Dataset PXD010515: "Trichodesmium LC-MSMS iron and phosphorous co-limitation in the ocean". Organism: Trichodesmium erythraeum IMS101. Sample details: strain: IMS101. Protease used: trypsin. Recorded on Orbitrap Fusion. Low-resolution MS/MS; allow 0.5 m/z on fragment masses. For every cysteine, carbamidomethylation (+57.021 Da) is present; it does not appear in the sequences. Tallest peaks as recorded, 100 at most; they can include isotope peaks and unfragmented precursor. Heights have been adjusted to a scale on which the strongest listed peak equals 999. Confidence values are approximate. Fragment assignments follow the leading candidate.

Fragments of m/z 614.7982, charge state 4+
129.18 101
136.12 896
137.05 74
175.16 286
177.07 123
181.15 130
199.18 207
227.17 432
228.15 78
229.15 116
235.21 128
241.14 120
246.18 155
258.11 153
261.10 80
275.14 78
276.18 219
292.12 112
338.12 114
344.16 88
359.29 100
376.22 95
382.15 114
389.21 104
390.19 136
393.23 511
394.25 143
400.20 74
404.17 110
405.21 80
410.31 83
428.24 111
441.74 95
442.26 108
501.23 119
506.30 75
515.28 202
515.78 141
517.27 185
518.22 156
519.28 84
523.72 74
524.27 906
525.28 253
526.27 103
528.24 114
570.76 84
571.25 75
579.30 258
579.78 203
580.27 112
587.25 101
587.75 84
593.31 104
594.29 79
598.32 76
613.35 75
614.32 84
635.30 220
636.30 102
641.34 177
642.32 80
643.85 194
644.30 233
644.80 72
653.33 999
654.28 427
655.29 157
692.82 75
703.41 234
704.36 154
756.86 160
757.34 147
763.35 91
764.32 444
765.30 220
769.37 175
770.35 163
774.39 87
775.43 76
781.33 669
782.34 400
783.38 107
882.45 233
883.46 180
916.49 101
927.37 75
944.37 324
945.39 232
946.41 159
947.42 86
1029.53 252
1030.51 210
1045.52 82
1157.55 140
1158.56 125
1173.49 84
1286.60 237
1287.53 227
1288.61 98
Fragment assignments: y1 175.16, y2 246.18, y3 393.23, y4 524.27, y5 653.33, y6 781.33, y7 944.37, b5 641.34, b6 769.37, b7 882.45, b7++ 441.74, b8 1029.53, b8++ 515.28, b9 1157.55, b9++ 579.30, b10 1286.60, b10++ 643.85, b11++ 692.82, b12++ 756.86, y2-NH3 229.15, y6-H2O 763.35, y6-NH3 764.32, y7-NH3 927.37, imm. Y 136.12, y3 M+1 394.25, y4 M+1 525.28, b5 M+1 642.32, y5 M+1 654.28, y6-NH3 M+1 765.30, y6 M+1 782.34, y7 M+1 945.39, b8 M+1 1030.51, b9 M+1 1158.56, b10 M+1 1287.53
Best match: IKDHFQLFQEPEYQEMFAR
ID confidence: near certain, 99%
Calculated monoisotopic mass: 2455.1631 Da
Mass error: +0.3 ppm
Matched intensity: 55%
Bond coverage: 14 of 18
Protein: Nitrogenase molybdenum-iron protein beta chain (nifK, O84930)
Protein positions: 8-26
Species: Trichodesmium erythraeum
Order not shown by the fragments: I1-F5